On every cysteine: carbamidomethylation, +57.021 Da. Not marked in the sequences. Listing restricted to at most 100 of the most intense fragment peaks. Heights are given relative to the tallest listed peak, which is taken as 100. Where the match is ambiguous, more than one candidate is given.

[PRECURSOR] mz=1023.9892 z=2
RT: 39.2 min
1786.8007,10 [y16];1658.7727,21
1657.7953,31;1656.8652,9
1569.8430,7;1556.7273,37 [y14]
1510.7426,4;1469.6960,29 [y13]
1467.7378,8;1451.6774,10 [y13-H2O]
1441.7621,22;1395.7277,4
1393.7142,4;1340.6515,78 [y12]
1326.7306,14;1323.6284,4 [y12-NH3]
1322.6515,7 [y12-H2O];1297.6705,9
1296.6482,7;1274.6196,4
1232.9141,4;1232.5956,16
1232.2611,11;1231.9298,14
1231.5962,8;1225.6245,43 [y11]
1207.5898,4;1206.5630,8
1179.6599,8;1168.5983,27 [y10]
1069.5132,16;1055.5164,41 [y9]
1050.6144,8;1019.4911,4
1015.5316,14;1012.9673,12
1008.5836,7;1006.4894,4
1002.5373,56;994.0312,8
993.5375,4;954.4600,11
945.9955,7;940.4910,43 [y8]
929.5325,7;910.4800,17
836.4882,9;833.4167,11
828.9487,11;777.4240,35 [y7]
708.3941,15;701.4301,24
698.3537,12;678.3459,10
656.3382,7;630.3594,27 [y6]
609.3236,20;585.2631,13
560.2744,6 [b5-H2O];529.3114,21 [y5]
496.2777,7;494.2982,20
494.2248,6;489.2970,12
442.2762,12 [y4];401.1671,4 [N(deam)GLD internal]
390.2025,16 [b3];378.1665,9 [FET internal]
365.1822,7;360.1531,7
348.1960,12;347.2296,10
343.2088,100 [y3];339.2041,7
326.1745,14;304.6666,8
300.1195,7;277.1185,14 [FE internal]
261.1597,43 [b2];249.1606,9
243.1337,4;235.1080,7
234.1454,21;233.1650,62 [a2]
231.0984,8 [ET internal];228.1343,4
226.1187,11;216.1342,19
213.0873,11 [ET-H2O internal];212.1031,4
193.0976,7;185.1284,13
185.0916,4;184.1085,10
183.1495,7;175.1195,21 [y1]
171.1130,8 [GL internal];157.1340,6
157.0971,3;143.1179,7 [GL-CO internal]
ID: LFETSEN(deam)GLDYFTSVPAR
Confidence: 99%
Also possible: -
Molecular formula: C92H135N21O32
Monoisotopic mass: 2045.9582 Da
Mass error: +2.8 ppm
Share of listed intensity explained: 49%
Backbone bonds with an ion: 15 of 17

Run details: Digestion protease: trypsin. Spectra were acquired by HCD fragmentation; the instrument was Q Exactive.